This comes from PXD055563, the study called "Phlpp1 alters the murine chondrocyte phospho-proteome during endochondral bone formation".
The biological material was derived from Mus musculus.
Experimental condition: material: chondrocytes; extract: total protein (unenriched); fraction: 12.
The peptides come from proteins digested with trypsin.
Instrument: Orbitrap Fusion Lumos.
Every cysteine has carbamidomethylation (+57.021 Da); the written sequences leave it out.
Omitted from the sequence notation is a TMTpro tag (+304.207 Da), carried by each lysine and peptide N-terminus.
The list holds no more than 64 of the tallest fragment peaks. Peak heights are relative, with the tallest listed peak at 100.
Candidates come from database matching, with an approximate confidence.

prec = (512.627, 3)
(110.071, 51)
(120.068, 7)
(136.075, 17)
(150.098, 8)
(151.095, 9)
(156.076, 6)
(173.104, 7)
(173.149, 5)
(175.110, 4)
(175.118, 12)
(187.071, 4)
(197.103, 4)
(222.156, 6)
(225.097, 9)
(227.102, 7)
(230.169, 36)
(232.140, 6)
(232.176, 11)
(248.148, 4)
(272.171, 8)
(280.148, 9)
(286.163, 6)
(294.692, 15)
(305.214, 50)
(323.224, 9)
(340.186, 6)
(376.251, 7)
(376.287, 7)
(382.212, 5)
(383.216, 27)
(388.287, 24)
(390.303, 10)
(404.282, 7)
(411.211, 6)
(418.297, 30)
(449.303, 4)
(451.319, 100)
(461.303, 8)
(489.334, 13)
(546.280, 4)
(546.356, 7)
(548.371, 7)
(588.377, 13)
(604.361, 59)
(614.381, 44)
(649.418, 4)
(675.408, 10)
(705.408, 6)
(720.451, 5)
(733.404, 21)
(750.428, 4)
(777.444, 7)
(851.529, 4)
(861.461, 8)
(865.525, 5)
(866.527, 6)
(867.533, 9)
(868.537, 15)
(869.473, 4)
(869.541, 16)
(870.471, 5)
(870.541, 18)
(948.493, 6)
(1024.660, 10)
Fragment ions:
110.07,Imm-H
294.69,y2++
305.21,intact tag
390.30,a1+
418.30,b1+
451.32,y1+
489.33,b2+
588.38,y2+
604.36,b3+
675.41,y3+
705.41,a4+
733.40,b4+
861.46,b5+
948.49,b6+
Candidates:
1. LADEQSHK - confident, 99%
Modified residues: only the fixed ones
Molecular formula: C54[13C]14H112N14[15N]4O21
Theoretical neutral mass: 1534.8601 Da
Share of listed intensity explained: 45%
Backbone bonds with an ion: 7 of 7
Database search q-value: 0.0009
Species: Mus musculus
Order taken from the database: none